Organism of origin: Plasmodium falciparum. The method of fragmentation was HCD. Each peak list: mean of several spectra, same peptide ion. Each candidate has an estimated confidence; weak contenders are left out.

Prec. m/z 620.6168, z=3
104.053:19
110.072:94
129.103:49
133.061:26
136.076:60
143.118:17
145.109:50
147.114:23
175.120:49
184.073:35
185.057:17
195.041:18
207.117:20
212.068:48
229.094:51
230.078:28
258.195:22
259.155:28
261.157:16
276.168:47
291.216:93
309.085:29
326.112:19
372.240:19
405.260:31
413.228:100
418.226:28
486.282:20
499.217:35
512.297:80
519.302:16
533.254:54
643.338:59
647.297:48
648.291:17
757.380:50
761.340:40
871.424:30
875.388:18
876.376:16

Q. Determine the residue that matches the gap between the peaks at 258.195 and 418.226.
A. Observed difference: 160.031. Matching residue: cysteine (C) with carbamidomethylation. Residue mass: 160.031.

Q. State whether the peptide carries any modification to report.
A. Yes. Modification entry: an iTRAQ 4-plex tag on the N-terminus and carbamidomethylation on C2.

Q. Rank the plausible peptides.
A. [+144.1021]-LC[+57.0215]DNNNNNNMVHTR
Estimated probability: 0.99

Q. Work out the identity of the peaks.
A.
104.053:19 Imm-M
110.072:94 Imm-H
129.103:49 none
133.061:26 none
136.076:60 none
143.118:17 none
145.109:50 intact tag
147.114:23 none
175.120:49 y1
184.073:35 none
185.057:17 none
195.041:18 none
207.117:20 y3²⁺
212.068:48 none
229.094:51 int(NN)
230.078:28 int(DN)
258.195:22 b1
259.155:28 none
261.157:16 none
276.168:47 y2
291.216:93 none
309.085:29 none
326.112:19 none
372.240:19 none
405.260:31 none
413.228:100 y3
418.226:28 b2
486.282:20 none
499.217:35 none
512.297:80 y4
519.302:16 none
533.254:54 b3
643.338:59 y5
647.297:48 b4
648.291:17 b4 iso1
757.380:50 y6
761.340:40 b5
871.424:30 y7
875.388:18 b6
876.376:16 none

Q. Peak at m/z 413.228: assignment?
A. Ion y3 is the peak at m/z 413.228: the last 3 residues (HTR), charge 1+.

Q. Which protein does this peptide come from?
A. Dual specificity protein phosphatase YVH1 (YVH1, O77334), residues 300 to 313.